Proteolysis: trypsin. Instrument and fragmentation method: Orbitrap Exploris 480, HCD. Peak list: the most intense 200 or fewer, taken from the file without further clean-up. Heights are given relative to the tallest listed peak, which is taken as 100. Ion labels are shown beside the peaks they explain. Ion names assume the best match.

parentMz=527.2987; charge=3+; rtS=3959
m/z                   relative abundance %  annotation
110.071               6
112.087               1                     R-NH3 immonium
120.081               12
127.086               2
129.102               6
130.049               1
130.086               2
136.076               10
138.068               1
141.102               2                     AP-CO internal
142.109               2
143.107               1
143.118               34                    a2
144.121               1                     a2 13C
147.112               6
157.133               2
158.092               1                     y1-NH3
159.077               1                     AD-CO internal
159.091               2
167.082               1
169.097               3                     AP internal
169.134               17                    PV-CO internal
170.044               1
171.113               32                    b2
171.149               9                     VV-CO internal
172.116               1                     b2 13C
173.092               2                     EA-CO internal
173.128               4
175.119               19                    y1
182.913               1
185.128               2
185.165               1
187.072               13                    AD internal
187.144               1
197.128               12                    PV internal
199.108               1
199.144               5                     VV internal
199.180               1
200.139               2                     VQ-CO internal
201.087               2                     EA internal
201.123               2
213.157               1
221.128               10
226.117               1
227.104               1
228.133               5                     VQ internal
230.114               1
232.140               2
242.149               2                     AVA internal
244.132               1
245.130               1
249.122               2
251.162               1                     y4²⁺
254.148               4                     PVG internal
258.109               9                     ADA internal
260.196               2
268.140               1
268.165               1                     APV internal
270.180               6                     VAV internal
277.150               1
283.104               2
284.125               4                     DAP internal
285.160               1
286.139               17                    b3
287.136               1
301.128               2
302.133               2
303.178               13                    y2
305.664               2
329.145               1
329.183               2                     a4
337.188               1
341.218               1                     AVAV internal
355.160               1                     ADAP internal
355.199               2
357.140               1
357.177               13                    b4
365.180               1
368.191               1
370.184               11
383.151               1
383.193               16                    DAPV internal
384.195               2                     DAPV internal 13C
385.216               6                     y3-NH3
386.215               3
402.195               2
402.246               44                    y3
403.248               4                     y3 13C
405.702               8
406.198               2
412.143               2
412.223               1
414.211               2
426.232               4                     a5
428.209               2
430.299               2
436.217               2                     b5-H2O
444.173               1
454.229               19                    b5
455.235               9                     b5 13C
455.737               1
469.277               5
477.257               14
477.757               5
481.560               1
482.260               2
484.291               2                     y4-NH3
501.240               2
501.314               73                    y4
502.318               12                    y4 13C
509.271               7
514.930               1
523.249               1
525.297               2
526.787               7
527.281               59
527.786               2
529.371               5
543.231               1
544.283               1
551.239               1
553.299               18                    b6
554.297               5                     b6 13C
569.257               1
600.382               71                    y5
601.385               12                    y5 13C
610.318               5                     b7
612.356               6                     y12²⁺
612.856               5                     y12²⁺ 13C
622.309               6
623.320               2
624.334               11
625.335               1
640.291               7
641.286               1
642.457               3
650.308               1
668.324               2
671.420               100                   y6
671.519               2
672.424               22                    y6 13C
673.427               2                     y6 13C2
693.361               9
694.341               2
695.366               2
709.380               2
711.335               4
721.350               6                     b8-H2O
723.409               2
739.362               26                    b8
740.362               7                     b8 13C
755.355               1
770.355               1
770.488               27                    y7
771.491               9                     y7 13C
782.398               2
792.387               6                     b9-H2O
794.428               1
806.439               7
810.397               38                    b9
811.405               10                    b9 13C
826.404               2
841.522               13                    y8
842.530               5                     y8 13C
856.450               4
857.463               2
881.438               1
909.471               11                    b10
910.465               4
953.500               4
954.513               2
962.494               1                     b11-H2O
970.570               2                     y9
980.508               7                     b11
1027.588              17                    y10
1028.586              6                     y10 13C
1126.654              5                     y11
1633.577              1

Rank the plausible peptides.
VADAPVGEAVAVVVQR (99%)

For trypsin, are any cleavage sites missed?
None present.

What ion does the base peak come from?
m/z 671.420, ion y6, the last 6 residues (AVVVQR), charge 1+.